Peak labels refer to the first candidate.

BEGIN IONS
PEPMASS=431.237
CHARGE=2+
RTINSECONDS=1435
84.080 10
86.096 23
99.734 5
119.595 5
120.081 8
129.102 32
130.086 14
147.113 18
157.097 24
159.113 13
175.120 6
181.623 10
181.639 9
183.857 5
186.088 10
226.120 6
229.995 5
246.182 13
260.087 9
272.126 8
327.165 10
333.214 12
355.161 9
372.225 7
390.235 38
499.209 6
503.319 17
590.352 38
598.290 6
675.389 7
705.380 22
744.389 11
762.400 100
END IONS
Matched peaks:
* 147.113 = y1
* 246.182 = y2
* 333.214 = y3
* 390.235 = y4
* 503.319 = y5
* 590.352 = y6
* 705.380 = y7
* 762.400 = y8
* 157.097 = b2
* 272.126 = b3
* 130.086 = y1-NH3
* 372.225 = y4-H2O
* 744.389 = y8-H2O
* 598.290 = b7-H2O
* 129.102 = a2
* 260.087 = GDS internal
* 84.080 = imm. K-NH3
* 86.096 = imm. L/I
Match: VGDSIGSVK [high, 99%]
Modified residues: none | Chemical formula: C36H64N10O14 | Calculated monoisotopic mass: 860.4603 Da | Intensity explained: 78% | Observed mass: 860.459 Da

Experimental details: This sample is of Arabidopsis thaliana origin. Conditions of this sample: genotype: DCS1 overexpression (YFP tag); treatment: immunoprecipitation bait DCS1 (YFP tag). The proteins underwent trypsin digestion. The mass spectrometer used was Orbitrap Fusion, with HCD as the fragmentation method.